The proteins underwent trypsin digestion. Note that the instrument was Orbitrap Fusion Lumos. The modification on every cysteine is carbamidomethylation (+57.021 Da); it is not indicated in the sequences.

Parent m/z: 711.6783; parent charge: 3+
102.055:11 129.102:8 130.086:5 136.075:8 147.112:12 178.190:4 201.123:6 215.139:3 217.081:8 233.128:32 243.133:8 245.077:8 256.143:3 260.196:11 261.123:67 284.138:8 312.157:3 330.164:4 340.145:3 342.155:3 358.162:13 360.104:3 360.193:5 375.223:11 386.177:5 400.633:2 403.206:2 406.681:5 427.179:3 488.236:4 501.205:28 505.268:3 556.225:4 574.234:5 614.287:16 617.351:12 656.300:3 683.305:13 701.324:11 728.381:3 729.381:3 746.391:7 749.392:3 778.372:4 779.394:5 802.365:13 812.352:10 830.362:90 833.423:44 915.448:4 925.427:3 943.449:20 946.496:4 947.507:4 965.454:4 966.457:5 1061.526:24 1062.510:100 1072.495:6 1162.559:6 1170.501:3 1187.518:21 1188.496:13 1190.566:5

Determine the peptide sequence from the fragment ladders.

Precursor m/z 711.6783 at 3+ works out to 2132.013 Da neutral mass.

The y-ion series, read from the C-terminus, with a start of 19.018 (water plus a proton):
y1 147.112: +128.094 = K
y2 260.196: +113.084 = L/I
y3 375.223: +115.027 = D
y5 617.351: +242.128 = maybe E + L/I, or K + N; order not shown
y6 746.391: +129.040 = E
y7 833.423: +87.032 = S
y9 1061.526: +228.103 = maybe D + L/I, or E + V, or M + P, or N + N; order not shown
y10 1190.566: +129.040 = E
Spacing between the final y ion and MH+: 942.45 = residues left unassigned

The b ions, taken from the N-terminus, build up from a proton (1.007):
b ion 386.177: +385.170 = residues left unassigned
b ion 501.205: +115.028 = D
b ion 614.287: +113.082 = L/I
b ion 701.324: +87.037 = S
b ion 830.362: +129.038 = E
b ion 943.449: +113.087 = L/I
b ion 1072.495: +129.046 = E
b ion 1187.518: +115.023 = D

Between the cleavages of b 1187.518 and y 833.423, by the precursor mass: 113.09 = L/I

The steps fix [gap 385.170]DLSELEDLSE[gap 242.128]DLK, where a mass stands for residues that they leave open. Each L may be isoleucine.

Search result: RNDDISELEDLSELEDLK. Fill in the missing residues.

RND weighs 385.171, for the gap of 385.170.
LE weighs 242.127, for the gap of 242.128.
Its calculated mass is 2132.012 Da, and the precursor gives 2132.013.

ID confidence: high
Peak annotations: 147.112 (y1); 260.196 (y2); 375.223 (y3); 617.351 (y5); 746.391 (y6); 833.423 (y7); 1061.526 (y9); 1190.566 (y10); 386.177 (b3); 501.205 (b4); 614.287 (b5); 701.324 (b6); 830.362 (b7); 943.449 (b8); 1072.495 (b9); 1187.518 (b10); 129.102 (y1-H2O); 130.086 (y1-NH3); 728.381 (y6-H2O); 683.305 (b6-H2O); 342.155 (b6-H2O(2+)); 812.352 (b7-H2O); 406.681 (b7-H2O(2+)); 925.427 (b8-H2O); 802.365 (a7); 915.448 (a8); 201.123 (IS internal); 215.139 (EL-CO internal); 217.081 (SE internal); 243.133 (EL internal); 245.077 (ED internal); 312.157 (ISE-H2O internal); 330.164 (ISE internal); 358.162 (LED internal); 102.055 (imm E)